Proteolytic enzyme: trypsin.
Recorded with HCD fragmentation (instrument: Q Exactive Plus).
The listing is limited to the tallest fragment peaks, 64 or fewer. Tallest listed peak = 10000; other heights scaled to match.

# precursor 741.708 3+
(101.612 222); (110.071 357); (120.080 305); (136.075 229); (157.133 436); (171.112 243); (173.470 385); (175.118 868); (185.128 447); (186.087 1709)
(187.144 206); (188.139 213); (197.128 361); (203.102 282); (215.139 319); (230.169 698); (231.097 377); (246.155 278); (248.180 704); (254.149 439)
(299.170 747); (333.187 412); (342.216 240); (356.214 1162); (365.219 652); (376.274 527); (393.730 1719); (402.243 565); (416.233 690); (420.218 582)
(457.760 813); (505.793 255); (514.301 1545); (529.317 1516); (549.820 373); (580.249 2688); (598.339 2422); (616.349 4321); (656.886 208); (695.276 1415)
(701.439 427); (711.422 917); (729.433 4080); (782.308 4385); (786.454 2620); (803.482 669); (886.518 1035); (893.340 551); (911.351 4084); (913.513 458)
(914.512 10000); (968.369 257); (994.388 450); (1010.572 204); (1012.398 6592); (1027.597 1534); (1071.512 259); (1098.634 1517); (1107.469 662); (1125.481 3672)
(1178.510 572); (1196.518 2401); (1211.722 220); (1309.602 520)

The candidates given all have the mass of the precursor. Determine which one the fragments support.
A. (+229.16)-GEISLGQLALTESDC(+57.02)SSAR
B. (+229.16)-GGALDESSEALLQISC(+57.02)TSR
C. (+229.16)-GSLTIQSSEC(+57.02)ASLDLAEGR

Final answer: A, (+229.16)-GEISLGQLALTESDC(+57.02)SSAR.

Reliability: 99%
Labelled peaks: 157.133 = int LA-CO; 171.112 = int LG; 175.118 = y1; 185.128 = int LA; 186.087 = int GQ; 187.144 = int LT-CO; 197.128 = int LT-H2O; 203.102 = int TE-CO; 215.139 = int LT; 230.169 = intact tag; 231.097 = int TE; 246.155 = y2; 299.170 = int LGQ; 333.187 = y3; 416.233 = b2; 420.218 = y4; 529.317 = b3; 580.249 = y5; 598.339 = b4-H2O; 616.349 = b4; 695.276 = y6; 701.439 = a5; 711.422 = b5-H2O; 729.433 = b5; 782.308 = y7; 786.454 = b6; 886.518 = a7; 893.340 = y8-H2O; 911.351 = y8; 914.512 = b7; 994.388 = y9-H2O; 1010.572 = b8-NH3; 1012.398 = y9; 1027.597 = b8; 1098.634 = b9; 1107.469 = y10-H2O; 1125.481 = y10; 1178.510 = y11-H2O; 1196.518 = y11; 1211.722 = b10; 1309.602 = y12